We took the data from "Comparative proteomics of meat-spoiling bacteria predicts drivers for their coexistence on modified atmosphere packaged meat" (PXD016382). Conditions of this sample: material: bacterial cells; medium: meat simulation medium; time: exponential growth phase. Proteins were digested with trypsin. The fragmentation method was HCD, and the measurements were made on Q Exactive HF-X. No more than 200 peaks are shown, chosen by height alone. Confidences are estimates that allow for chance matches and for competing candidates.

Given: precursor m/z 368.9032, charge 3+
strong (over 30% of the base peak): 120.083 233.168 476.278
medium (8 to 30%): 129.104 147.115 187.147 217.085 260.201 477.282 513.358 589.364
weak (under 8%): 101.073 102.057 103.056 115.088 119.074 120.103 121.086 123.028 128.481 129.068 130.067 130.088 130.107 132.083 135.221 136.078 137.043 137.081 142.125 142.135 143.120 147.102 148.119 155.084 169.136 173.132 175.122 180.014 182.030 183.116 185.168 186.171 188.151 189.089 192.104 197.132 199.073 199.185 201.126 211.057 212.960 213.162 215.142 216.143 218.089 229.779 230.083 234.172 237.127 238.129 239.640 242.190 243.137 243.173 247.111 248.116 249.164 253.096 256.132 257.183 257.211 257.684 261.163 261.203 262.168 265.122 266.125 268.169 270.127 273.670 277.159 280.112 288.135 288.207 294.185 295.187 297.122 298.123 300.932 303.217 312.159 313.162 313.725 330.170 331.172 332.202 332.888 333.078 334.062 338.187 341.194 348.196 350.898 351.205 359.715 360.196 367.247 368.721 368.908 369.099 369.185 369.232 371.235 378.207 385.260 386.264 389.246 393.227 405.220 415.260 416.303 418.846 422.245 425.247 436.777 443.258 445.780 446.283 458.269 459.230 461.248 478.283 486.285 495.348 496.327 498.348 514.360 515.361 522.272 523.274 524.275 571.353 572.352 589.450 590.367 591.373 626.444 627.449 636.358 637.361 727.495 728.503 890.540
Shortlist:
1) TIYTIPIRK, probability 95%
Modifications: none
Molecular formula: C52H89N13O13
Matched intensity: 21%
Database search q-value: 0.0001
Order taken from the database: T1-I2
Peak labels: 129.10 y1-H2O, 130.09 y1-NH3, 130.11 y1-H2O isotope, 136.08 Y immonium, 137.08 Y immonium isotope, 147.12 y1, 148.12 y1 isotope, 187.15 a2, 188.15 a2 isotope, 197.13 b2-H2O, 215.14 b2, 257.18 y4^2, 257.68 y4^2 isotope, 303.22 y2, 313.73 y5^2, 360.20 b3-H2O, 378.21 b3, 416.30 y3, 436.78 y7-H2O^2, 445.78 y7^2, 446.28 y7^2 isotope, 461.25 b4-H2O, 495.35 y4-H2O, 496.33 y4-NH3, 513.36 y4, 514.36 y4 isotope, 515.36 y4 2nd isotope, 626.44 y5, 627.45 y5 isotope, 727.50 y6, 728.50 y6 isotope